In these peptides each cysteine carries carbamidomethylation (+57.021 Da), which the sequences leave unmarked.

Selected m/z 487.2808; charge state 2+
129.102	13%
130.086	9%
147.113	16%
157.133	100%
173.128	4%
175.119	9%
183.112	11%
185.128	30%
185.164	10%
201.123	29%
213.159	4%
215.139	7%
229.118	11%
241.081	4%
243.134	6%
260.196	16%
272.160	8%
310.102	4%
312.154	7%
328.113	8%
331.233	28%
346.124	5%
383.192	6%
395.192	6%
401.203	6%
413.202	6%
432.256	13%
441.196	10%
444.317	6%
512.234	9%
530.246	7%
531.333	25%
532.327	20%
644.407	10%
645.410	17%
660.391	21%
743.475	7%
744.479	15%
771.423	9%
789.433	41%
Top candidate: ALEESIALK, probability 98%
Modifications: none; Formula: C43H76N10O15; Monoisotopic mass: 972.5492 Da; Cleavages seen: 6 of 8; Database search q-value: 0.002
Annotation:
m/z 147.113: y1
m/z 260.196: y2
m/z 331.233: y3
m/z 444.317: y4
m/z 660.391: y6
m/z 789.433: y7
m/z 185.128: b2
m/z 530.246: b5
m/z 129.102: y1-H2O
m/z 130.086: y1-NH3
m/z 771.423: y7-H2O
m/z 512.234: b5-H2O
m/z 157.133: a2
m/z 173.128: internal SI-CO
m/z 183.112: internal SI-H2O
m/z 201.123: internal SI
m/z 215.139: internal LE-CO
m/z 243.134: internal LE
m/z 272.160: internal SIA
m/z 328.113: internal EES-H2O
m/z 346.124: internal EES
m/z 401.203: internal ESIA

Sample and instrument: Experimental condition: organism: Clostridium kluyveri-dominated enrichment culture; material: cell pellet; medium: mineral medium. Enzyme used for proteolysis: trypsin. Acquired on Q Exactive with HCD.